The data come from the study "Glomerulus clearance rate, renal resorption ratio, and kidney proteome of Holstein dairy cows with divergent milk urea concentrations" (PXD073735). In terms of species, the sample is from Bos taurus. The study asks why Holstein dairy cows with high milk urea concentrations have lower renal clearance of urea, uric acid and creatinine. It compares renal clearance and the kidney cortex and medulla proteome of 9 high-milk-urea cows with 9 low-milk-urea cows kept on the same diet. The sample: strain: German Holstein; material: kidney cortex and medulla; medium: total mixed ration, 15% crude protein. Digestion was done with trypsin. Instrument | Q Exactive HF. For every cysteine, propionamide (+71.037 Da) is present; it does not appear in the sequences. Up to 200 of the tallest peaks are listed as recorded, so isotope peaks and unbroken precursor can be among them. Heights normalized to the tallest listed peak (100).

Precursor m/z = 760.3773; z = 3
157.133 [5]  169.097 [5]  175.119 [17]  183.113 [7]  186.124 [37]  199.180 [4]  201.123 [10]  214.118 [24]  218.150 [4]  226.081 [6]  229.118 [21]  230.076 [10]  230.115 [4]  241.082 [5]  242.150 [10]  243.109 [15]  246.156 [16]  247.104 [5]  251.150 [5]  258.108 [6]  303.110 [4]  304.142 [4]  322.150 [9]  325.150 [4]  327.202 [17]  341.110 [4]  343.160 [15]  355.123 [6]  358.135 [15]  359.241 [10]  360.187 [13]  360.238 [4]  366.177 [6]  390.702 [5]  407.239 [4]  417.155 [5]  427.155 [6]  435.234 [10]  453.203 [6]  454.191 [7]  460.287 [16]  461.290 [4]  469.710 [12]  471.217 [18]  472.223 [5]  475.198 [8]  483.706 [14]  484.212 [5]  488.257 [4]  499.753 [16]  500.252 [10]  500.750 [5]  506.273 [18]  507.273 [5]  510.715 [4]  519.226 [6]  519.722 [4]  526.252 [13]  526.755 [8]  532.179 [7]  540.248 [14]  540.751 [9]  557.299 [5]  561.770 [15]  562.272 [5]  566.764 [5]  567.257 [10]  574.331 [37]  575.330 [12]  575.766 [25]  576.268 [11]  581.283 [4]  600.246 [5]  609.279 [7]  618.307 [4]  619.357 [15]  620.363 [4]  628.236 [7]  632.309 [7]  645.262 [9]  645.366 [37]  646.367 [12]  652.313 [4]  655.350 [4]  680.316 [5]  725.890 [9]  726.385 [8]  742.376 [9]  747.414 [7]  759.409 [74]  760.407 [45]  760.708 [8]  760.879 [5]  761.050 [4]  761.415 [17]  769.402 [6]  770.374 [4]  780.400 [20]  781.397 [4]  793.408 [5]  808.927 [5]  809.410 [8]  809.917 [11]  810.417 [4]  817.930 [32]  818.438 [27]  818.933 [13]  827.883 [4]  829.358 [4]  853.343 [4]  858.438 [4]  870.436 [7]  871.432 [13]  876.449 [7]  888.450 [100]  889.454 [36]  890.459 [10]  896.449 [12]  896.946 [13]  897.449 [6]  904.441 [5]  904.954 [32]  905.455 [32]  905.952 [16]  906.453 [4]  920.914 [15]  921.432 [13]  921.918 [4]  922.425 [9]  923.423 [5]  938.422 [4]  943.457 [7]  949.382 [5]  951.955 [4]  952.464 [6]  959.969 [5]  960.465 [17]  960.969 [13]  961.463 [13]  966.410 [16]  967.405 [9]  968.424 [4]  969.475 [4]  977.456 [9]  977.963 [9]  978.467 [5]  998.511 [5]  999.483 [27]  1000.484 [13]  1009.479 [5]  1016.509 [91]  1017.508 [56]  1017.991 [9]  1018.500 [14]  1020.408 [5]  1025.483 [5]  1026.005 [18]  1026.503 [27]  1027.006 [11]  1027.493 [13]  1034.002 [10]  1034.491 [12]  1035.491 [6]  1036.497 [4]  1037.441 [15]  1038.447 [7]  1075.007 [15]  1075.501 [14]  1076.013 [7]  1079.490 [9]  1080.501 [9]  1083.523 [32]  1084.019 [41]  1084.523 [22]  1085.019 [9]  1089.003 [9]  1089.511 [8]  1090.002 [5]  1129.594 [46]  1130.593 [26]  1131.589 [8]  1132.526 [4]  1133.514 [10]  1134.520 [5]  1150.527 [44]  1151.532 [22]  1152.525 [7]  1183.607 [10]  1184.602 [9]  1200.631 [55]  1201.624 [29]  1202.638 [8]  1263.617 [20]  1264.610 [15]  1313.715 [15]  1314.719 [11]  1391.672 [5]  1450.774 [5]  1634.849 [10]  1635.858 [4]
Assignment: IDNQCPSHLAIQENANTLAR (0.99)
Monoisotopic mass: 2278.1124 Da
Share of listed intensity explained: 68%
Bonds covered: 18 of 19
Protein: Fructose-bisphosphate aldolase B (ALDOB, Q3T0S5)
Protein positions: 154-173
Precursor neutral mass: 2278.110 Da
Stretches of unproven order: E13-N14
Interpreted peaks:
y8 888.450
y9 1016.509
y9 M+1 1017.508
y11 1200.631
y10 1129.594
b10 1150.527
y19(2+) M+1 1084.019
y5 574.331
y6 645.366
y8 M+1 889.454
y16(2+) 904.954
y15(2+) 817.930
y19(2+) 1083.523
y16(2+) M+1 905.455
y9-NH3 999.483
y15(2+) M+1 818.438
y18(2+) M+1 1026.503
y10 M+1 1130.593
b10(2+) 575.766
b10 M+1 1151.532
y19(2+) M+2 1084.523
b2 229.118
b11 1263.617
b4 471.217
internal-PSHLA 506.273
y18(2+) 1026.005
y1 175.119
y17-NH3(2+) 960.465
y9-H2O(2+) 499.753
b8 966.410
y4 460.287
y2 246.156
y16(2+) M+2 905.952
y19-NH3(2+) 1075.007
internal-PSHLAI 619.357
b3 343.160
y12 1313.715
internal-NQ 243.109
internal-DNQ 358.135
b11 M+1 1264.610
y19-NH3(2+) M+1 1075.501
b9(2+) 540.248
b8(2+) 483.706
y8-NH3 871.432
y17-NH3(2+) M+1 960.969
y9-NH3 M+1 1000.484
y17-NH3(2+) M+2 961.463
y16-NH3(2+) M+1 896.946
y15(2+) M+2 818.933
y16-NH3(2+) 896.449
y5 M+1 575.330
y6 M+1 646.367
y12 M+1 1314.719
y18(2+) M+2 1027.006
b10(2+) M+1 576.268
y3 359.241
y11-NH3 1183.607
y8 M+2 890.459
internal-PSHL 435.234
y15 1634.849
internal-DN 230.076
a2 201.123
b10-NH3(2+) 567.257
internal-IQ 242.150
y9-H2O(2+) M+1 500.252
b9 M+1 1080.501
internal-PSH 322.150
y11-NH3 M+1 1184.602
b9 1079.490
y7-NH3 742.376
y13(2+) 725.890
b5 645.262
y19(2+) M+3 1085.019
b9(2+) M+1 540.751
b8 M+1 967.405
y13(2+) M+1 726.385
b8-NH3(2+) 475.198
y10 M+2 1131.589
y8-H2O 870.436
b4-NH3 454.191
b11(2+) 632.309
b10 M+2 1152.525
b5-NH3 628.236
internal-DNQC 532.179
internal-QE 258.108
b4-H2O 453.203
y16-NH3(2+) M+2 897.449
y14(2+) 769.402
y9-H2O(2+) M+2 500.750
y17-H2O(2+) 959.969
y13 1450.774
y5-NH3 557.299
y15-H2O(2+) 808.927
b10-H2O(2+) 566.764
b8(2+) M+1 484.212
internal-NQC 417.155
internal-PSHLA M+1 507.273
b8-NH3 949.382
internal-HL 251.150
b12 1391.672
b4 M+1 472.223
internal-PSH-H2O 304.142
y15 M+1 1635.858
y16(2+) M+3 906.453
internal-QC 303.110
y4 M+1 461.290
b10-H2O 1132.526
b3-H2O 325.150
internal-PSHLAI M+1 620.363